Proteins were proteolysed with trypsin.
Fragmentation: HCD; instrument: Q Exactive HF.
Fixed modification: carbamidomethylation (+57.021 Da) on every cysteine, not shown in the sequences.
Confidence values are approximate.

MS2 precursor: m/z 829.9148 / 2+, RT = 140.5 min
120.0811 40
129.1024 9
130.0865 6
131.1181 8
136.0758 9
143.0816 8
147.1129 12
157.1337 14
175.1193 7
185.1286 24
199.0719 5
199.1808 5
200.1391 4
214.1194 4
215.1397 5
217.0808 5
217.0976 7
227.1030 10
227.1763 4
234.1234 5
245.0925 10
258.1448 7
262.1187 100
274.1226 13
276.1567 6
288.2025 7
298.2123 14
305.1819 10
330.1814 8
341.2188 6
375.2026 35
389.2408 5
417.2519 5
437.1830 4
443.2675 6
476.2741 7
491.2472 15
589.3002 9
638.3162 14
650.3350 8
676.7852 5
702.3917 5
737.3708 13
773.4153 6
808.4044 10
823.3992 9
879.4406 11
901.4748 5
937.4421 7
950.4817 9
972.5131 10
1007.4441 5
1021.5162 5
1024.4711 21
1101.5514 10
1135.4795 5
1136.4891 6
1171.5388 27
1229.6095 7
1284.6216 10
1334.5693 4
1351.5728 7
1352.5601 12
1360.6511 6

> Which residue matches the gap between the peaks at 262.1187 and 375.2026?
With a residue mass of 113.0841, leucine or isoleucine (L/I) matches the gap of 113.0839.

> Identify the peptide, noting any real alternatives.
#1 FNLLFSNGQFGESAK | very high, 99%

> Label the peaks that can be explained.
262.1187 is b2, 120.0811 is Imm-F, 375.2026 is b3, 1171.5388 is y11, 1024.4711 is y10, 491.2472 is y5, 638.3162 is y6, 147.1129 is y1, 1284.6216 is y12, 305.1819 is y3, 245.0925 is b2-NH3, 823.3992 is y8, 129.1024 is y1-H2O, 937.4421 is y9, 130.0865 is y1-NH3, 341.2188 is internal NLL, 1021.5162 is b9, 234.1234 is a2, 199.1808 is internal LL-CO, 1007.4441 is y10-NH3, 217.0808 is internal ES, 199.0719 is internal ES-H2O, 200.1391 is y2-H2O, 227.1763 is internal LL
Another precursor seems to contribute: LCYVAHDFESELAAAASSSSLEK [z=3] - 274.1226 is b2, 276.1567 is y2, 389.2408 is y3, 437.1830 is b3, 476.2741 is y4, 650.3350 is y6, 737.3708 is y7, 808.4044 is y8, 879.4406 is y9, 950.4817 is y10, 1351.5728 is b11